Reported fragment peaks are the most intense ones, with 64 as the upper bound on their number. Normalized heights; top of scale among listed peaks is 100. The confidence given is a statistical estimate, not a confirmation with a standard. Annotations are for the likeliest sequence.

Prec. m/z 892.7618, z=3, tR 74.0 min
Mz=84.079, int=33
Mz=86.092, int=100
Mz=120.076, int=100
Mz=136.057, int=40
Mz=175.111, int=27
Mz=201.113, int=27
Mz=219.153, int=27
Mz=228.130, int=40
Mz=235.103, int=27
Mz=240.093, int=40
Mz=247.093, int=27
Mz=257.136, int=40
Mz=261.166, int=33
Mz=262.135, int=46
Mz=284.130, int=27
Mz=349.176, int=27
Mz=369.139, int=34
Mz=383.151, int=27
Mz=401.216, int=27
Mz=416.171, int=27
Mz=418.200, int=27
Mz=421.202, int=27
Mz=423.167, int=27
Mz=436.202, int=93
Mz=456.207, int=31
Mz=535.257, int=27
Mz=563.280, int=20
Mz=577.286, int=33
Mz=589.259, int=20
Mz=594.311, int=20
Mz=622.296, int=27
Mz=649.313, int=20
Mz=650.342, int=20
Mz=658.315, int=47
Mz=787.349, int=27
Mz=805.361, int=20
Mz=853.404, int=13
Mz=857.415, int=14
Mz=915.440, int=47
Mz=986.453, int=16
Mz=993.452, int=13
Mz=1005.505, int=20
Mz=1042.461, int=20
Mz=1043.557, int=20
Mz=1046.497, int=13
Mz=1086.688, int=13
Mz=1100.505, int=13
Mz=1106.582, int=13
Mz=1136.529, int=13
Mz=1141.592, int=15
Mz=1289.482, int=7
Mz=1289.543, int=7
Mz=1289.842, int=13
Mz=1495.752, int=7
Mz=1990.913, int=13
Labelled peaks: 436.202 -> y4, 658.315 -> b6, 915.440 -> b8, 262.135 -> y2, 84.079 -> imm(K-17), 349.176 -> y3, 416.171 -> b4, 418.200 -> y4-18, 535.257 -> y5, 622.296 -> y6, 787.349 -> b7, 1042.461 -> y10
Sequence: ASEQELEQMASALFVSDFASVSSDK
Reliability: 90%
Calculated monoisotopic mass: 2675.2272 Da
Mass error: +13.6 ppm
Share of listed intensity explained: 29%
Bond coverage: 10 of 24
Stretches of unproven order: A1-Q4, E5-L6, M9-V15, S16-A19, D24-K25

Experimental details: Digested with trypsin.